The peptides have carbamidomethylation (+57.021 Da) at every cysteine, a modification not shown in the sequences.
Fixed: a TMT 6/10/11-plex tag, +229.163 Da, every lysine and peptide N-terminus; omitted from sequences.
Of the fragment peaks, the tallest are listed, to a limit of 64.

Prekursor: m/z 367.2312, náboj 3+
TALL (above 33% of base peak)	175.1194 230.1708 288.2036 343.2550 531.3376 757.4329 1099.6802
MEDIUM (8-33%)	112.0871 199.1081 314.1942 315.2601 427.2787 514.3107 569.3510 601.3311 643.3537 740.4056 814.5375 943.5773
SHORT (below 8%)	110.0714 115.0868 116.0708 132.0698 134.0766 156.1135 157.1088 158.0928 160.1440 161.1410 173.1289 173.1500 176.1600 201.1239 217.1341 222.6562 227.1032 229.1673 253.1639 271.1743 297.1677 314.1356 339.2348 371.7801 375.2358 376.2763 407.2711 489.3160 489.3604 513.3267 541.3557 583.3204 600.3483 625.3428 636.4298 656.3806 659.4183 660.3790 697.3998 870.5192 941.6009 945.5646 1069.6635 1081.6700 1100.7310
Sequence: IPESLRR, moderate / LPESLRR, very low
The I/L forms fit the peaks equally well.
Neutral mass: 1098.672 Da
Explained peaks (best match): Imm-R-NH3 (112.0871), y1-H2O (157.1088), y1-NH3 (158.0928), int. SL-CO (173.1289), y1 (175.1194), int. PE-CO (199.1081), int. SL (201.1239), y3++ (222.6562), int. PE (227.1032), intact tag (230.1708), int. PES (314.1356), y2-NH3 (314.1942), a1 (315.2601), b1 (343.2550), y3-NH3 (427.2787), y4-H2O (513.3267), y4-NH3 (514.3107), y4 (531.3376), a3 (541.3557), b3 (569.3510), int. PESLR (583.3204), y5-NH3 (643.3537), b4 (656.3806), y5 (660.3790), y6-NH3 (740.4056), y6 (757.4329), precursor (1099.6802)

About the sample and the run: The sample originates from Homo sapiens. Sample details: strain: iPSC line with NKX2-1 GFP and SFTPC tdTomato reporters; material: iPSC-derived alveolar epithelial type 2 cells; genotype: doxycycline-inducible KRAS G12D in AAVS1; extract: whole proteome; tmt mix: doxycycline vs vehicle. The protease here was trypsin. The measurements were made on Q Exactive HF-X. Fragment m/z values are singly charged equivalents where a charge could be assigned, and as recorded otherwise.